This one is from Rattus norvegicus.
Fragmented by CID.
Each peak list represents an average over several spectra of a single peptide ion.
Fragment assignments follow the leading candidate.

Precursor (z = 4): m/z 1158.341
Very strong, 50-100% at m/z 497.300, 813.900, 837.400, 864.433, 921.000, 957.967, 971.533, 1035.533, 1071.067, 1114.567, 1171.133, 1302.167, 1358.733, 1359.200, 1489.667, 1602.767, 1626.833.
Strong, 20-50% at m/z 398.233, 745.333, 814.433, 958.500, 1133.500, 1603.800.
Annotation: y11 (1133.500), y16 (1626.833), y16 2+ (813.900), y17 2+ +T (864.433), y18 2+ +L (921.000), y19 2+ +T (971.533), y20 2+ +Q (1035.533), y21 2+ +A (1071.067), y22 2+ +S (1114.567), y23 2+ +I (1171.133), y25 2+ +DF (1302.167), y26 2+ +L (1358.733), b4 (398.233), b5 +V (497.300), b14 (1489.667), b15 +I (1602.767)
Suggested sequence: IQGVVFADDTDQEAIAQILDFISAQTLTPILGIHGGSSMIMADK
Confidence: fairly confident
Alternatives: none close
Mods: none; Chemical formula: C204H329N51O67S2; Calculated mass: 4629.3346 Da; Explained intensity: 76%; Bonds covered: 15 of 43; Organism: Rattus norvegicus; Residues whose order the peaks leave open: I1-V4, F6-A14, A16-I18, D20-F21, P29-I33, H34-K44